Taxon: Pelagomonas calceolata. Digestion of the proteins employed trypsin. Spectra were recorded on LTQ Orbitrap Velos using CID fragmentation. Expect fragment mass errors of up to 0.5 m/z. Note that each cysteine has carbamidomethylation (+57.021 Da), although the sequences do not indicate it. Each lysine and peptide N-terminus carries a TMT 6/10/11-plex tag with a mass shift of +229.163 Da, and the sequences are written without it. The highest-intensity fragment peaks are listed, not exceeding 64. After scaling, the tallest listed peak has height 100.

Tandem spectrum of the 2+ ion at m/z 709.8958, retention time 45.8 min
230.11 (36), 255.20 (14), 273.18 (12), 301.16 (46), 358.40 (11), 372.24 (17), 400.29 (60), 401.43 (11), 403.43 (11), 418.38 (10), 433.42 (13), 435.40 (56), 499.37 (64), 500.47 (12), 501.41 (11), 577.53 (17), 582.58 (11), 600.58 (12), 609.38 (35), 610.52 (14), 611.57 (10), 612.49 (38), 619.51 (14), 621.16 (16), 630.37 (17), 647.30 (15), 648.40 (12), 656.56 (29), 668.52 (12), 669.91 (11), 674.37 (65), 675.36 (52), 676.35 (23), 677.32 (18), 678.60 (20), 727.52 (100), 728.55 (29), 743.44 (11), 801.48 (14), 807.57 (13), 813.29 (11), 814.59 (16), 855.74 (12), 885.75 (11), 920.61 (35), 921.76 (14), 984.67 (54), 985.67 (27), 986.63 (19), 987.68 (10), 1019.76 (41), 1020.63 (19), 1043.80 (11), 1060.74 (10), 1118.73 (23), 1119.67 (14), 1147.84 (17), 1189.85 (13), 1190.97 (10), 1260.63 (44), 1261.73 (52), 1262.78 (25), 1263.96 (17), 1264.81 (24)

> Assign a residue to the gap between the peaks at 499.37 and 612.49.
The observed gap, 113.12, agrees with the residue mass of leucine or isoleucine (L/I), 113.08.

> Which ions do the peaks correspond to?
[(435.40, "y3 +YPR"), (807.57, "y6 +DQE"), (920.61, "y7 +I"), (1019.76, "y8 +V"), (1118.73, "y9 +V"), (301.16, "b1 +A"), (400.29, "b2 +V"), (499.37, "b3 +V"), (612.49, "b4 +I"), (727.52, "b5 +D"), (855.74, "b6 +Q"), (984.67, "b7 +E"), (1147.84, "b8 +Y"), (255.20, "y2-NH3"), (418.38, "y3-NH3"), (273.18, "a1"), (372.24, "a2"), (401.43, "b2 M+1"), (500.47, "b3 M+1"), (728.55, "b5 M+1"), (921.76, "y7 M+1"), (985.67, "b7 M+1"), (1020.63, "y8 M+1"), (1119.67, "y9 M+1")]

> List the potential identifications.
AVVIDQEYPR - 0.99

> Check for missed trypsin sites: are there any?
No missed cleavages.

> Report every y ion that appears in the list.
y3, y6, y7, y8 and y9.